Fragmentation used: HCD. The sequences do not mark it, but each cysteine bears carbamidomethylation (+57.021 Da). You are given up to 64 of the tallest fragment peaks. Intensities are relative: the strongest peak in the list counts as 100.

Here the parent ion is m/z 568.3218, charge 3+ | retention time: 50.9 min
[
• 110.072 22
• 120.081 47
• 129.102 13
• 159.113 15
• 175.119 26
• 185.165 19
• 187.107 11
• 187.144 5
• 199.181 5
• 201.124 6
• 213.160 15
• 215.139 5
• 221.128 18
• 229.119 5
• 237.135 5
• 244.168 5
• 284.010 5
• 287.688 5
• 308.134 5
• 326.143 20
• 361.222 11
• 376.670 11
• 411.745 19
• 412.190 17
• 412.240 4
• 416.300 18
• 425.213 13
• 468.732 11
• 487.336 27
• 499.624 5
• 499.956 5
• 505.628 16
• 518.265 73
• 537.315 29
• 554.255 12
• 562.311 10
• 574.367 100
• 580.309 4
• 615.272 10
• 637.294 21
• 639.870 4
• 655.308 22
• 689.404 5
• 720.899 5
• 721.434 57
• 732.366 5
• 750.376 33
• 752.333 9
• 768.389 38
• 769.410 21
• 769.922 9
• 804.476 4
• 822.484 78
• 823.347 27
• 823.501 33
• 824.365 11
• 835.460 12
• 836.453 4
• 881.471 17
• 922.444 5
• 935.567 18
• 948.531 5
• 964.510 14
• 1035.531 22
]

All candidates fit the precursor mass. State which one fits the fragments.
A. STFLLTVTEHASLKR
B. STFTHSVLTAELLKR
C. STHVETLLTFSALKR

Answer: C, STHVETLLTFSALKR. Matched ions (b and y): 4 for A, 2 for B and 19 for C.

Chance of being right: 0.99
Fragment matches: 110.072 = immonium H | 120.081 = immonium F | 175.119 = y1 | 187.144 = int TL-CO | 201.124 = int VE-CO | 215.139 = int TL | 229.119 = int VE | 237.135 = int HV | 244.168 = y4++ | 287.688 = y5++ | 308.134 = b3-H2O | 326.143 = b3 | 361.222 = y6++ | 411.745 = y7++ | 416.300 = y3 | 425.213 = b4 | 487.336 = y4 | 505.628 = y13+++ | 554.255 = b5 | 562.311 = precursor-H2O+++ | 574.367 = y5 | 637.294 = b6-H2O | 639.870 = y11++ | 655.308 = b6 | 689.404 = y12++ | 721.434 = y6 | 750.376 = b7-H2O | 768.389 = b7 | 804.476 = y7-H2O | 822.484 = y7 | 881.471 = b8 | 935.567 = y8 | 964.510 = b9-H2O